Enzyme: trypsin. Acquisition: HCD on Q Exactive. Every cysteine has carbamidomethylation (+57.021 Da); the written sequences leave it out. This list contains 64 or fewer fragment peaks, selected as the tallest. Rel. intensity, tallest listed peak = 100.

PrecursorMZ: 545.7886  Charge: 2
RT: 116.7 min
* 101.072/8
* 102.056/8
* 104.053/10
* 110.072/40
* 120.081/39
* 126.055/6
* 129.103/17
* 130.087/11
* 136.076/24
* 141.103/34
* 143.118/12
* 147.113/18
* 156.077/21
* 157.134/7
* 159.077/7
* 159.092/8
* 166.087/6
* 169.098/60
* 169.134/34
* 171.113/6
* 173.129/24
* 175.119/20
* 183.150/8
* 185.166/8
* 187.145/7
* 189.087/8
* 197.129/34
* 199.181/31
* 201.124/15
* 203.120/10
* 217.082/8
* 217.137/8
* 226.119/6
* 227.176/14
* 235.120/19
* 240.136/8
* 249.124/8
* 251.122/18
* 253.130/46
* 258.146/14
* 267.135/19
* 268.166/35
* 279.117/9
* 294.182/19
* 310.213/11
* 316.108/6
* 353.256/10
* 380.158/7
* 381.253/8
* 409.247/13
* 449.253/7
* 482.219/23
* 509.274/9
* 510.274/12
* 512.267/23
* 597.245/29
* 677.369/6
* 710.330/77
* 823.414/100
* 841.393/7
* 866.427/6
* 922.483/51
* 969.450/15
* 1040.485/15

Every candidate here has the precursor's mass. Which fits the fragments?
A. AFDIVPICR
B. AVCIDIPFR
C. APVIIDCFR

C, that is, APVIIDCFR. Looking at matched b and y ions, we get 2 for A, 3 for B and 10 for C.

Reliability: high, 99%
Fragment annotation:
* 120.081 = immonium F
* 141.103 = a2+
* 169.098 = b2+
* 169.134 = int. PV-CO
* 175.119 = y1+
* 197.129 = int. PV
* 199.181 = int. II-CO
* 227.176 = int. II
* 268.166 = b3+
* 310.213 = int. PVI
* 353.256 = a4+
* 381.253 = b4+
* 482.219 = y3+
* 510.274 = y8++
* 597.245 = y4+
* 710.330 = y5+
* 823.414 = y6+
* 922.483 = y7+